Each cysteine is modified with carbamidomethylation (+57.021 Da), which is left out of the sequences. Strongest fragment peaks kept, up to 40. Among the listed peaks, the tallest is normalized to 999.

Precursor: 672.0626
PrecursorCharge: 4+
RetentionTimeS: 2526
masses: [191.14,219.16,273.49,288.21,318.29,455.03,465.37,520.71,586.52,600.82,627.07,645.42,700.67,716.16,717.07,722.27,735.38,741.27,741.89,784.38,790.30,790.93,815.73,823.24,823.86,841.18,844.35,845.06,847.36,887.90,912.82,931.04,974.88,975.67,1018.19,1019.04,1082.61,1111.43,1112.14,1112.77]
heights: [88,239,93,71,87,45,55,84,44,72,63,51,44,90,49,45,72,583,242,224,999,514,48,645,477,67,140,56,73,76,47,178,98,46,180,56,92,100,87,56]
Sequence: FAVFGESSSSGTEM(ox)NNKNFSKLCK - firm, 99%
PTMs: oxidation on M14 | Molecular formula: C114H177N31O40S2 | Precursor mass error: +0.1 ppm | Share of listed intensity explained: 60% | Bonds covered: 12 of 23 | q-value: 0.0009 | Protein: Tubulin polymerization promoting protein family member 2 (TPPP2, A0A8D0QLY7) | Protein positions: 12-35 | Measured neutral mass: 2684.221 Da | Order taken from the database: F1-A2, T12-E13, N15-K24
Matched peaks:
627.07: y10^2
700.67: y11^2 +M(ox)
815.73: y13^2 +TE
844.35: y14^2 +G
887.90: y15^2 +S
931.04: y16^2 +S
974.88: y17^2 +S
1018.19: y18^2 +S
1082.61: y19^2 +E
722.27: y19^3
1111.43: y20^2 +G
741.27: y20^3
790.30: y21^3 +F
823.24: y22^3 +V
219.16: b2 +FA
465.37: b4 +VF
716.16: y19-H2O^3
191.14: a2
318.29: b3 or y5^2

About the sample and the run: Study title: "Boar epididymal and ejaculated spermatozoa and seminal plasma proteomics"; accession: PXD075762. The sample was obtained from Sus scrofa domesticus. The sample: strain: Pietrain; material: ejaculated spermatozoa; health: mature fertile; fraction: gel band 16; extract: SDS extraction, SDS-PAGE in-gel tryptic digest. Proteins were digested with trypsin. Peptides were fragmented with CID and the spectra were recorded on LTQ Orbitrap Velos. Fragments were measured at unit resolution, so match them within 0.5 m/z.